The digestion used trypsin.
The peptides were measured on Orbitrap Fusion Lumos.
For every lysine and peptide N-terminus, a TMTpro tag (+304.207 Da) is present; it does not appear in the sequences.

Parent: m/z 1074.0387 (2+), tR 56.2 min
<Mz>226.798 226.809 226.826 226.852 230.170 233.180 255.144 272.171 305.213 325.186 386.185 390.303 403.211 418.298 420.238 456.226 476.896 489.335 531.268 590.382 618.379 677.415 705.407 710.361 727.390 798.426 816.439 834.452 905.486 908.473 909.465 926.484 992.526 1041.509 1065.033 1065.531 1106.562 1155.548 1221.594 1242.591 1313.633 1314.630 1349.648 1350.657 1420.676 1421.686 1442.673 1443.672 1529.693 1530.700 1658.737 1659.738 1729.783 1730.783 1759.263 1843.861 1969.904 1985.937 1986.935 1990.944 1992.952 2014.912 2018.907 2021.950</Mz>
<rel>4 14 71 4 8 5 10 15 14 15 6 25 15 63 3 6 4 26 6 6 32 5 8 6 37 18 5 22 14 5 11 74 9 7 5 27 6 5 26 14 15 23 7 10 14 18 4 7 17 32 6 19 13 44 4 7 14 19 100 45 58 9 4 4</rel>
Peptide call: LAESEASNDQAPVQMPR (99%)
Modifications: only the fixed ones | Theoretical neutral mass: 2146.0649 Da | Explained intensity: 58% | Backbone bonds with an ion: 14 of 16 | Residues whose order the peaks leave open: P12-V13, P16-R17
Fragment ions: 255.14 is y2-NH3 | 272.17 is y2 | 305.21 is tag ion | 325.19 is internal PVQ | 386.19 is y3-NH3 | 390.30 is a1 | 403.21 is y3 | 418.30 is b1 | 456.23 is internal PVQM | 489.34 is b2 | 531.27 is y4 | 590.38 is a3 | 618.38 is b3 | 677.42 is a4 | 705.41 is b4 | 710.36 is y6-NH3 | 727.39 is y6 | 798.43 is y7 | 816.44 is b5-H2O | 834.45 is b5 | 905.49 is b6 | 909.47 is y8-NH3 | 926.48 is y8 | 992.53 is b7 | 1041.51 is y9 | 1065.03 is p-H2O++ | 1065.53 is p-NH3++ | 1106.56 is b8 | 1155.55 is y10 | 1221.59 is b9 | 1242.59 is y11 | 1313.63 is y12 | 1314.63 is y12 M+1 | 1349.65 is b10 | 1350.66 is b10 M+1 | 1420.68 is b11 | 1421.69 is b11 M+1 | 1442.67 is y13 | 1443.67 is y13 M+1 | 1529.69 is y14 | 1658.74 is y15 | 1729.78 is y16